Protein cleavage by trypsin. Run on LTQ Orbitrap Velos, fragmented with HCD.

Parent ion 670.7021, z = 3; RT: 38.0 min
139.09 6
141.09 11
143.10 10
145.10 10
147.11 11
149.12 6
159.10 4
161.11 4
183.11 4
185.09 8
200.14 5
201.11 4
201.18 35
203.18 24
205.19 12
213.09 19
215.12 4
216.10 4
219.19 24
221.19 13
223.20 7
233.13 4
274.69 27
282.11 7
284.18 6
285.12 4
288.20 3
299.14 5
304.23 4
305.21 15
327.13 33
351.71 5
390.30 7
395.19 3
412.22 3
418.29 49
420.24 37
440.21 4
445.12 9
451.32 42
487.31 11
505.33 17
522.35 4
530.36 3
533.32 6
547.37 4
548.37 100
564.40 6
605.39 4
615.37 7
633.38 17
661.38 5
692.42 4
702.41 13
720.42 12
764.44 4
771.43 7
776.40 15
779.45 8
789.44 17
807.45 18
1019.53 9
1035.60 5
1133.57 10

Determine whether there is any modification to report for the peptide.
Yes. Reportable: an iTRAQ 8-plex tag on the N-terminus and an iTRAQ 8-plex tag on K13.

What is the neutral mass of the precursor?
Computed: 2009.084 Da. Method: (m/z − 1.00728) × 3.

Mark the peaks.
internal-SP: 185.09
internal-PD: 213.09
internal-SQ: 216.10
y2++: 274.69
cleaved tag: 305.21
internal-PDN: 327.13
a1: 390.30
b1: 418.29
internal-PDNI: 440.21
y1: 451.32
b2-H2O: 487.31
b2: 505.33
y2-H2O: 530.36
y2: 548.37
a3: 605.39
b3-H2O: 615.37
b3: 633.38
a4: 692.42
b4-H2O: 702.41
b4: 720.42
y4: 764.44
a5: 779.45
b5-H2O: 789.44
b5: 807.45
b7: 1019.53
b8: 1133.57

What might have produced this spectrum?
[+304.2054]-LSQSSPDNITDPK[+304.2054]
Estimated probability: 99%
Close rivals: n/a

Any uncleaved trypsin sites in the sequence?
There are none.

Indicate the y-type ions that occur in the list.
y1, y2 and y4.

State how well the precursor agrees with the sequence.
Expected m/z 670.7036; deviation -2.3 ppm.